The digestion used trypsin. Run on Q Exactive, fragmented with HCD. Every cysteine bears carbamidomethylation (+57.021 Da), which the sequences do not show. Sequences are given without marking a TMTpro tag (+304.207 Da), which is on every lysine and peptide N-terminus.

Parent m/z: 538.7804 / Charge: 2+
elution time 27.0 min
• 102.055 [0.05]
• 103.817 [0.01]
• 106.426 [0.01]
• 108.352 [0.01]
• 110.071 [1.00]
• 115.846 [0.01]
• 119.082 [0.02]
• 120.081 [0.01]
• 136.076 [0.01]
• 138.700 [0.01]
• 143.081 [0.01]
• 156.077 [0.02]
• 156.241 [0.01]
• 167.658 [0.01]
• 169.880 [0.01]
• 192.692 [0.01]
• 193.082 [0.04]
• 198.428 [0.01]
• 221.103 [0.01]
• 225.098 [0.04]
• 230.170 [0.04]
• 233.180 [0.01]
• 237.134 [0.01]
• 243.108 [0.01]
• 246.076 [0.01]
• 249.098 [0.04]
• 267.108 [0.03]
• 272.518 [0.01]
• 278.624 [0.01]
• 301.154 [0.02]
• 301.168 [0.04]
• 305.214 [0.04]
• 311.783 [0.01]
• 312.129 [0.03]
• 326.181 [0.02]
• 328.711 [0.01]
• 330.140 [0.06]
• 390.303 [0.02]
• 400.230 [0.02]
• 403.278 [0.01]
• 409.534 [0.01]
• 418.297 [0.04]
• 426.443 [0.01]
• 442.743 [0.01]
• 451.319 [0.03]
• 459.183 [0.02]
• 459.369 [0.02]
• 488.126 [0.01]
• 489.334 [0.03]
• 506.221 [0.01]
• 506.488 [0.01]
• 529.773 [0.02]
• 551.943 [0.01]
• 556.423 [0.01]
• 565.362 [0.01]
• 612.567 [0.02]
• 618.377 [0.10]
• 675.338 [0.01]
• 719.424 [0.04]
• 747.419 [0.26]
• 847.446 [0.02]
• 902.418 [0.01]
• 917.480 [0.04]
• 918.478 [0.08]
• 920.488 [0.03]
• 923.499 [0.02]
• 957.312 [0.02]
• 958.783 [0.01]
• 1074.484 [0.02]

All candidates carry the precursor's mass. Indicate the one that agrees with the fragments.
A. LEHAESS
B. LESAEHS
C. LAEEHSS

The answer is C, LAEEHSS.

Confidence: 90%
Marked peaks: 193.082 = y(2), 330.140 = y(3), 459.183 = y(4), 418.297 = b(1), 489.334 = b(2), 618.377 = b(3), 747.419 = b(4), 442.743 = b(5)^2, 312.129 = y(3)-H2O, 390.303 = a(1), 719.424 = a(4), 529.773 = prec-H2O^2, 225.098 = int. HS, 249.098 = int. EH-H2O, 267.108 = int. EH, 102.055 = imm(E), 110.071 = imm(H), 305.214 = whole tag